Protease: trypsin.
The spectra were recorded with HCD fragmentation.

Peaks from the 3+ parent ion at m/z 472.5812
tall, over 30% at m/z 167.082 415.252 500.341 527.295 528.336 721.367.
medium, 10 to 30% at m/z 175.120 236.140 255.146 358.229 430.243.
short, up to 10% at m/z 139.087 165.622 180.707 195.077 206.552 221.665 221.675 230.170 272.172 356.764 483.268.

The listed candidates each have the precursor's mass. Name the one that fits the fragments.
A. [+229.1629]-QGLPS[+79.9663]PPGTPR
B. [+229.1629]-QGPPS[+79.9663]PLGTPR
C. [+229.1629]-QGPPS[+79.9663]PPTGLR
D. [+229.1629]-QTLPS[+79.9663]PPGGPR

Choose A, [+229.1629]-QGLPS[+79.9663]PPGTPR. Count of matched b and y ions: 7 for A, 5 for B, 3 for C and 4 for D.

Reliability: very high, 99%
Assigned peaks:
415.25 b(2)
528.34 b(3)
527.30 y(5)
500.34 a(3)
358.23 b(1)
255.15 y(2)-17
175.12 y(1)
430.24 y(4)
272.17 y(2)
230.17 intact tag